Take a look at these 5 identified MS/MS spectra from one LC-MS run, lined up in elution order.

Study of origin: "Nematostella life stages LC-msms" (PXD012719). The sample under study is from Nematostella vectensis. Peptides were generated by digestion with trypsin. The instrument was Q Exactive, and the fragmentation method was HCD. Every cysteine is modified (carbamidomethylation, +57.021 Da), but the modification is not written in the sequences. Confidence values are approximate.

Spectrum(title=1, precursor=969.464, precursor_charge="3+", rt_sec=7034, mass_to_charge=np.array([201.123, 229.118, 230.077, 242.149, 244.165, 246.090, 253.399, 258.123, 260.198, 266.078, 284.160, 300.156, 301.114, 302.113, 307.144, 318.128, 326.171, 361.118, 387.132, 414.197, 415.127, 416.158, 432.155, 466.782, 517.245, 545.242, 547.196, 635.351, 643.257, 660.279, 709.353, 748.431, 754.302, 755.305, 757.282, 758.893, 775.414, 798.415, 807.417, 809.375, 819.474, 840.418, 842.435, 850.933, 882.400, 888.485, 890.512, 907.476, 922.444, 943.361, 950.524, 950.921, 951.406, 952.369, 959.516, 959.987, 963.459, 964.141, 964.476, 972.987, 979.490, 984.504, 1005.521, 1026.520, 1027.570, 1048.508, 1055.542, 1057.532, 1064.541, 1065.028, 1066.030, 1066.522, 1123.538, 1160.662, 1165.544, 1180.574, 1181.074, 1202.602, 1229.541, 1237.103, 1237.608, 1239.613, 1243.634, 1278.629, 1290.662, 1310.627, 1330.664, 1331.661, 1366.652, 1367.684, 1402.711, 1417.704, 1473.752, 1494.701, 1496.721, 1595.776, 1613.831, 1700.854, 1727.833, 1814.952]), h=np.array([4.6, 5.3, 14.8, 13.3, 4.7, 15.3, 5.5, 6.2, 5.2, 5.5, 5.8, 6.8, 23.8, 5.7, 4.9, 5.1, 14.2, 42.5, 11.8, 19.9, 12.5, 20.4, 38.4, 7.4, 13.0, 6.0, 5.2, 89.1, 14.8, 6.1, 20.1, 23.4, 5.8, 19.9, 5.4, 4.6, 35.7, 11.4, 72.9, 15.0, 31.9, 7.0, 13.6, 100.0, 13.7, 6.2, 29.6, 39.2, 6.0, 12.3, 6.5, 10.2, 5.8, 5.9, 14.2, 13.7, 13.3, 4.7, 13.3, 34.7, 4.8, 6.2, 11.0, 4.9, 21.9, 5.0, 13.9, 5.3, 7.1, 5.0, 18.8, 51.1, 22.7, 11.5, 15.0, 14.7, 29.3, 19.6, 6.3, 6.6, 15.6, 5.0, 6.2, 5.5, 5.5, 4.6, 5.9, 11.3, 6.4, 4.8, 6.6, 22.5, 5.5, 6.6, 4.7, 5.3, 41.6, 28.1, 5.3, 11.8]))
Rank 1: MNDALNDWMISPVSSSEHAALPSYIR selected as M+2
Confidence: 98%
From protein: Uncharacterized protein (NEMVEDRAFT_v1g203288, A7RWQ1)
What each peak is:
- y5, 635.351
- y6, 748.431
- y7, 819.474
- y8, 890.512
- y9, 1027.570
- y11, 1243.634
- y12, 1330.664
- y13, 1417.704
- y13^2, 709.353
- y14^2, 758.893
- y15, 1613.831
- y15^2, 807.417
- y16, 1700.854
- y16^2, 850.933
- y17^2, 907.476
- y18^2, 972.987
- y19^2, 1066.030
- y20^2, 1123.538
- y21^2, 1180.574
- y22^2, 1237.103
- b2, 246.090
- b3, 361.118
- b4, 432.155
- b5, 545.242
- y15-H2O^2, 798.415
- y18-NH3^2, 964.476
- y19-NH3^2, 1057.532
- b4-NH3, 415.127
- b7-NH3, 757.282
- b8-NH3, 943.361
- a5, 517.245
- int(IS), 201.123
- int(ND), 230.077
- int(SPV), 284.160
- int(DAL), 300.156
- int(NDA), 301.114
- int(DW), 302.113
- int(WM), 318.128
- int(NDAL), 414.197
- int(NDW), 416.158
- int(NDWM), 547.196
- y21^2 M+1, 1181.074
- y22^2 M+1, 1237.608
- y12 M+1, 1331.661

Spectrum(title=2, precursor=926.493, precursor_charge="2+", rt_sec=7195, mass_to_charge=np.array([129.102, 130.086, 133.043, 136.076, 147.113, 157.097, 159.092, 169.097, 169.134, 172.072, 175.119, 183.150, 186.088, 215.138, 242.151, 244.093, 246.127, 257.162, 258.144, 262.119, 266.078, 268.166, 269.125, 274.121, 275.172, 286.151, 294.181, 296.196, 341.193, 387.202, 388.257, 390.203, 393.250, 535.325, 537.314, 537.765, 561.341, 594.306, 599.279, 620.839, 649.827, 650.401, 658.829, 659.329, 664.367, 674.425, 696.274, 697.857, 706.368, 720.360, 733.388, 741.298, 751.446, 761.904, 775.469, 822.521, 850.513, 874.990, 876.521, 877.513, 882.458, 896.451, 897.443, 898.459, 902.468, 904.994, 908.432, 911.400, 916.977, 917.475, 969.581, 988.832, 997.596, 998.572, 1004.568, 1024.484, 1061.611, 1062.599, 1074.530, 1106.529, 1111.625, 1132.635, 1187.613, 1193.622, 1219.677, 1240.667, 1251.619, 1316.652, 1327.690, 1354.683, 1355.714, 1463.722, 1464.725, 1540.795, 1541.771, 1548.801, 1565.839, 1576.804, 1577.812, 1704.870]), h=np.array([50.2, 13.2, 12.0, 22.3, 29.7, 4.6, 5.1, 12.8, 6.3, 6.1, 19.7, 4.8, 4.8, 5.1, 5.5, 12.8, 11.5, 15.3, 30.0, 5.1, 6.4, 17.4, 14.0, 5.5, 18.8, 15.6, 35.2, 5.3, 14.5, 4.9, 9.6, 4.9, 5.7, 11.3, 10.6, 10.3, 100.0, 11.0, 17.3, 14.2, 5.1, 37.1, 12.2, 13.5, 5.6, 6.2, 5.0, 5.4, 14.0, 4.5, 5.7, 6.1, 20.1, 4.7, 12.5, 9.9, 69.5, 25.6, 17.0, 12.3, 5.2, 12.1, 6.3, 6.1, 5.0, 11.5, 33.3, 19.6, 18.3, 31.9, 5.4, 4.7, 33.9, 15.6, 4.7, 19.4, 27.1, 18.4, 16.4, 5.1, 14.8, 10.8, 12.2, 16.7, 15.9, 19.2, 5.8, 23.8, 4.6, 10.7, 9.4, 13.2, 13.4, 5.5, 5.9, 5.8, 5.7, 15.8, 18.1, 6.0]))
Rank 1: ERPTDFNTLLEFIQK selected as M+1
Confidence: 90%
From protein: Conserved oligomeric Golgi complex subunit 7 (NEMVEDRAFT_v1g119484, A7SIE6)
What each peak is:
- y1, 147.113
- y2, 275.172
- y3, 388.257
- y4, 535.325
- y5, 664.367
- y13, 1565.839
- b2, 286.151
- b5, 599.279
- b9, 1074.530
- b9^2, 537.765
- b10, 1187.613
- b10^2, 594.306
- b11, 1316.652
- b11^2, 658.829
- b12, 1463.722
- b13, 1576.804
- b14, 1704.870
- y1-H2O, 129.102
- y1-NH3, 130.086
- y2-H2O, 257.162
- y2-NH3, 258.144
- y13-NH3, 1548.801
- b2-NH3, 269.125
- b11-H2O^2, 649.827
- parent-H2O^2, 916.977
- parent-NH3^2, 917.475
- int(LEF), 390.203
- b11^2 M+1, 659.329
- b12 M+1, 1464.725
- b13 M+1, 1577.812

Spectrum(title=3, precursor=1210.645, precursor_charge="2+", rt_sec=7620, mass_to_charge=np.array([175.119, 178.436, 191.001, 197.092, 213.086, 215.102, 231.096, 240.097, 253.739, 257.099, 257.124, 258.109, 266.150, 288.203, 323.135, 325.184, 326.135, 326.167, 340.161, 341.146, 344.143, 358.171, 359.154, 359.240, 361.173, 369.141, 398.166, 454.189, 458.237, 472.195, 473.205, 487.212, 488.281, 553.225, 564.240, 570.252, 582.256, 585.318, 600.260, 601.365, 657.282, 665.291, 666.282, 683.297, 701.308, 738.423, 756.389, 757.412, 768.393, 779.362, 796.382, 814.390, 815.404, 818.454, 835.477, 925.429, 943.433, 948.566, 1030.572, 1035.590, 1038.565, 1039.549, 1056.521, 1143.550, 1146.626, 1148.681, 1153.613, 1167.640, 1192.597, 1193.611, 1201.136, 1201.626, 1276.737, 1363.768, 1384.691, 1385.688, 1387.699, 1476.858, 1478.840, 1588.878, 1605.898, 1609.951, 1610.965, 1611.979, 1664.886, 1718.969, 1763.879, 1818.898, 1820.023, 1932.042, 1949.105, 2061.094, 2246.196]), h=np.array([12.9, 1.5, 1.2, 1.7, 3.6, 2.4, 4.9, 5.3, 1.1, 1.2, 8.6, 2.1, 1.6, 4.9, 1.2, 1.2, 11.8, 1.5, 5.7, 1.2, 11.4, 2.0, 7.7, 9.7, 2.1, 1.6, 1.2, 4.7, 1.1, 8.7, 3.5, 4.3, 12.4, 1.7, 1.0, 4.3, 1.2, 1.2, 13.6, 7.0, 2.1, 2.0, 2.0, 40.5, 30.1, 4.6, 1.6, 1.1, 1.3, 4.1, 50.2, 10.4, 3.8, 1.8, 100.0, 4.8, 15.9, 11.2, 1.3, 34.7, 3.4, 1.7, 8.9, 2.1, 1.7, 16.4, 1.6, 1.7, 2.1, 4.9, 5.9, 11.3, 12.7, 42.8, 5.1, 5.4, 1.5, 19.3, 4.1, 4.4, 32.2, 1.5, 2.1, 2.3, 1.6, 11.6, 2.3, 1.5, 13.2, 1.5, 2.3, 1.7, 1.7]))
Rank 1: [+43.0058]-ATEQQTIEISQLSLPHLEALR
Confidence: 85%
Other contenders: something unlisted, 15%
From protein: Prefoldin subunit 5 (NEMVEDRAFT_v1g162962, A7RUT5)
What each peak is:
- y1, 175.119
- y2, 288.203
- y3, 359.240
- y4, 488.281
- y5, 601.365
- y6, 738.423
- y7, 835.477
- y8, 948.566
- y9, 1035.590
- y10, 1148.681
- y11, 1276.737
- y12, 1363.768
- y13, 1476.858
- y14, 1605.898
- y15, 1718.969
- y16, 1820.023
- y18^2, 1038.565
- y20^2, 1153.613
- b4, 473.205
- b12, 1385.688
- b20, 2246.196
- y7-NH3, 818.454
- y14-NH3, 1588.878
- parent-H2O^2, 1201.626
- int(TE-H2O), 213.086
- int(TE), 231.096
- int(EQ-H2O), 240.097
- int(QQ), 257.124
- int(EQ), 258.109
- int(QQT-H2O), 340.161
- int(TEQ-H2O), 341.146
- int(QQT), 358.171
- int(TEQ), 359.154
- int(TEQQ), 487.212

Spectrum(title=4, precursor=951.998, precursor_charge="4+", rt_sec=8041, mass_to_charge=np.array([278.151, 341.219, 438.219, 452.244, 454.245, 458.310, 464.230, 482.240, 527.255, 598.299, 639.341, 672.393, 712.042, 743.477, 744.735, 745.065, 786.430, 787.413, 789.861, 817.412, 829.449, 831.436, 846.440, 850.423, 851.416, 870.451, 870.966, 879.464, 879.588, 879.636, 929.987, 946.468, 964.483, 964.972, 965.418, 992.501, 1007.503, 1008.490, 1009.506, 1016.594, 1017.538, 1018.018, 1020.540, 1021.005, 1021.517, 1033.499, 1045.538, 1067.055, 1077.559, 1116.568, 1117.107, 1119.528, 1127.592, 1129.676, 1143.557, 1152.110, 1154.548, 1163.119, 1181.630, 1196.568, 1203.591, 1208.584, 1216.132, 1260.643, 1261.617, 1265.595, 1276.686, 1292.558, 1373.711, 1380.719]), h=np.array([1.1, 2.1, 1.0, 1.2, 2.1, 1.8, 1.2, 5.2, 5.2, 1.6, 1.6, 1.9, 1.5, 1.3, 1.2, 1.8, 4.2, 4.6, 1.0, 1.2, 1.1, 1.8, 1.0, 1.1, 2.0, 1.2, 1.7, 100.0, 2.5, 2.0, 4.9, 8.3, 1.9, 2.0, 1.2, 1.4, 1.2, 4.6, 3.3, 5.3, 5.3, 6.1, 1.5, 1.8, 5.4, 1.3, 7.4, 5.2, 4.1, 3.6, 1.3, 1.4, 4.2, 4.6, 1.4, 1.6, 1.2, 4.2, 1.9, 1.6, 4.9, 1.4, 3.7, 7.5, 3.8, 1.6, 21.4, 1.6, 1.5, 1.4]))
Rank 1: ILVKDPKDETLFVNGFCGVVAGALGSAVCNPTDVLK selected as M+1
Confidence: 85%
Other contenders: something unlisted, 15%
From protein: Uncharacterized protein (NEMVEDRAFT_v1g186944, A7S8H5)
What each peak is:
- y6, 672.393
- y7, 786.430
- y8, 946.468
- y9, 1045.538
- y10, 1116.568
- y11, 1203.591
- y12, 1260.643
- y13, 1373.711
- b18^2, 1017.538
- b19^2, 1067.055
- b20^3, 744.735
- b21^2, 1152.110
- b22^3, 787.413
- b23^2, 1216.132
- b20^3 M+1, 745.065

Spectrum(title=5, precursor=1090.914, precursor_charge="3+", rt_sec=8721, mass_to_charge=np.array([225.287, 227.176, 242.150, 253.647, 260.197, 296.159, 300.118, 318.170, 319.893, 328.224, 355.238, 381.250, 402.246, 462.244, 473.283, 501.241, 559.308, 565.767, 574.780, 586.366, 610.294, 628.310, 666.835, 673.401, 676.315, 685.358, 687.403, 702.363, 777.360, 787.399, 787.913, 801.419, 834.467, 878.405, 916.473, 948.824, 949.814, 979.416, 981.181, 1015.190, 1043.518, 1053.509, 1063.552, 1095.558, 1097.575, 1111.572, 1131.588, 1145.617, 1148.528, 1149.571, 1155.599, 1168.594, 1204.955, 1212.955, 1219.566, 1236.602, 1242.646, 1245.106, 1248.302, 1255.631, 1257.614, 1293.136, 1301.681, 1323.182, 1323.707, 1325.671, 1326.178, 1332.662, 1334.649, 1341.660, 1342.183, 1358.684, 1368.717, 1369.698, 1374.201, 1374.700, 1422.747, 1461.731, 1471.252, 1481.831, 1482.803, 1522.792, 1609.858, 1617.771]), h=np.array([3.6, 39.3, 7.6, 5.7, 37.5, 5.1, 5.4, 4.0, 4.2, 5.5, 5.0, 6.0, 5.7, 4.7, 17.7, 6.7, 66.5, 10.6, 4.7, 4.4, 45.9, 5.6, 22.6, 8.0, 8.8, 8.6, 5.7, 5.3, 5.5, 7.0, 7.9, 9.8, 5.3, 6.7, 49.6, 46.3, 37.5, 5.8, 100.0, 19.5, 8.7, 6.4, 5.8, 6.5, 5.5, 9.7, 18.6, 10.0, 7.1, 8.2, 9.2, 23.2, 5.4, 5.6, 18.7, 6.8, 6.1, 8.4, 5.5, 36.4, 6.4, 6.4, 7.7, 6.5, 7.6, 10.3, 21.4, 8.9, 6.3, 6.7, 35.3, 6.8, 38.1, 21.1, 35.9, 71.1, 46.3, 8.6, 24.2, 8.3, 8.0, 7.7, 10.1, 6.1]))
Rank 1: IITPPPPAGGGAVMSEALQILSGYNFKPSDLK selected as M+2
Confidence: 90%
From protein: Gamma-glutamyltransferase (NEMVEDRAFT_v1g100407, A7S179)
What each peak is:
- y2, 260.197
- y5, 559.308
- y6, 687.403
- y7, 834.467
- y9, 1111.572
- y10, 1168.594
- y11, 1255.631
- y11^2, 628.310
- y12, 1368.717
- y14, 1609.858
- y26^2, 1325.671
- y27^2, 1374.201
- y28^2, 1422.747
- y29^2, 1471.252
- y29^3, 981.181
- b2, 227.176
- b3, 328.224
- int(TPP), 296.159
- int(PSD), 300.118
- y26^2 M+1, 1326.178
- y27^2 M+1, 1374.700